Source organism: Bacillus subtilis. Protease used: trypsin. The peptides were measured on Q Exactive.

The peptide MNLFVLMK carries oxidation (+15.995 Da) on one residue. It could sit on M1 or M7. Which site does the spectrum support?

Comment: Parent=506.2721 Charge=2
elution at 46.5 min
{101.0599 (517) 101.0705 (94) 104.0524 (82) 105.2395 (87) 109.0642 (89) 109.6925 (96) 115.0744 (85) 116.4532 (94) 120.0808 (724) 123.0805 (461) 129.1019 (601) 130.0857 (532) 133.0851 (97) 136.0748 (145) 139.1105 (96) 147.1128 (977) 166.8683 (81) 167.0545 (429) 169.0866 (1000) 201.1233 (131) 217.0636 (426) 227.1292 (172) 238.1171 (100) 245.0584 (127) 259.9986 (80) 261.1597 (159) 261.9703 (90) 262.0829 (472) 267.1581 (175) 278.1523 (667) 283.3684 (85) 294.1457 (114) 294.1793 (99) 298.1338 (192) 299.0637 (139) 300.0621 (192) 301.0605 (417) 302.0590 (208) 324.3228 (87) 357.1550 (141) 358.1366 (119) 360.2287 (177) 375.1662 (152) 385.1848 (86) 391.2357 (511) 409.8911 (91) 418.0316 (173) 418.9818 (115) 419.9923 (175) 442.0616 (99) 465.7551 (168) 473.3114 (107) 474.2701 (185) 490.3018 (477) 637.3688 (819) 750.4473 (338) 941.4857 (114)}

The fragment evidence, y(2) at 278.1523, y(3) at 391.2357 and y(5) at 637.3688, agrees with M1 but not with M7. The modification is assigned to M1: M[Oxidation]NLFVLMK.

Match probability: 0.99
Identified fragments: 147.1128 [y(1)], 637.3688 [y(5)], 120.0808 [F immonium], 278.1523 [y(2)], 129.1019 [y(1)-H2O], 130.0857 [y(1)-NH3], 391.2357 [y(3)], 490.3018 [y(4)], 262.0829 [b(2)], 750.4473 [y(6)], 474.2701 [p-CH4SO(2+)], 261.1597 [int LF], 375.1662 [b(3)], 357.1550 [b(3)-H2O], 245.0584 [b(2)-NH3], 358.1366 [b(3)-NH3], 473.3114 [int LFVL], 104.0524 [M immonium]